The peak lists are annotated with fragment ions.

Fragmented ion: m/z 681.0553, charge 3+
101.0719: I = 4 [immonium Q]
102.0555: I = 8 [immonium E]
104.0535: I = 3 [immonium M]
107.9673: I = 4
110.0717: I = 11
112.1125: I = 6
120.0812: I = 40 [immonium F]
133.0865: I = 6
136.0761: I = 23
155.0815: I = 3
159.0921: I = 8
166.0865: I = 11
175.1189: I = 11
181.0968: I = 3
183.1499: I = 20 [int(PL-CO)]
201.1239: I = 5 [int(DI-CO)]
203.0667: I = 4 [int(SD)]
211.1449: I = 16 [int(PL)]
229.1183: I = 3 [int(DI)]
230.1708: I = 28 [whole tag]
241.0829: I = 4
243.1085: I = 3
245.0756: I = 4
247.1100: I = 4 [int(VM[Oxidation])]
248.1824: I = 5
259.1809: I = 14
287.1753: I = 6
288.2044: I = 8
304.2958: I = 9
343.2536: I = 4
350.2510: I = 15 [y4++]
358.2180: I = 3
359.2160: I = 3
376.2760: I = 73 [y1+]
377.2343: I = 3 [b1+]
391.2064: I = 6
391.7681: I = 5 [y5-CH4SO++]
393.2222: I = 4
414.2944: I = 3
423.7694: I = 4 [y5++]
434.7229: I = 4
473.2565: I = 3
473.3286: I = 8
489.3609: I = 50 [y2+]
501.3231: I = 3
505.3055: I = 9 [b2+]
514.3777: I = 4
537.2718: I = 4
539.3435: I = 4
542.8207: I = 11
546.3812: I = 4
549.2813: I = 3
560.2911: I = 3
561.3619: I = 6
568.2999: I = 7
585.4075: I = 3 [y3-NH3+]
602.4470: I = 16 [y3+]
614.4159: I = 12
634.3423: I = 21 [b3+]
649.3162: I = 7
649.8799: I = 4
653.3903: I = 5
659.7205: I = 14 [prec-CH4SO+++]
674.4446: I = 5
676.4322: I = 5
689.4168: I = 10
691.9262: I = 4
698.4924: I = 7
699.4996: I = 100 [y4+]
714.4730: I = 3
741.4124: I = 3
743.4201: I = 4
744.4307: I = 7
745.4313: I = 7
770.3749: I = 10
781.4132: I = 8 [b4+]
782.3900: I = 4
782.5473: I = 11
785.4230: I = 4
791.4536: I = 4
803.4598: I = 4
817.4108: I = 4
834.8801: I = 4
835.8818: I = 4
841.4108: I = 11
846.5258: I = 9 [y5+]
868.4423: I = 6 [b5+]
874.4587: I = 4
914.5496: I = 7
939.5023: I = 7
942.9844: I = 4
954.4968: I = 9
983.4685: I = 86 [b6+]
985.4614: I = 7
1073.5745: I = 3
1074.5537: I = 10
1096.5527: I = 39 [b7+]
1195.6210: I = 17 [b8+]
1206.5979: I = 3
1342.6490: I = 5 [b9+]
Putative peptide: [TMT6plex]-FQEFSDIVM[Oxidation]PLIK[TMT6plex]
Confidence: 99%
Modifications: a TMT 6/10/11-plex tag on the N-terminus, oxidation on M9 and a TMT 6/10/11-plex tag on K13; Chemical formula: C90[13C]8H155N17[15N]2O25S; Error: +3.4 ppm; Protein match: Ecm29 proteasome adaptor and scaffold (Ecpas, A0A8I6A123); Location: 1690-1702; Taxon: Rattus norvegicus

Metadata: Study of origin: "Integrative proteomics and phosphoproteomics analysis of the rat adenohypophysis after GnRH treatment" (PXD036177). Species sampled: Rattus norvegicus. Experimental condition: material: adenohypophysis; multiplexed conditions: negative control and GnRH (gonadorelin) treated. Peptides were produced with trypsin as the protease. The peptide ions were fragmented by HCD; the mass spectrometer was Q Exactive HF.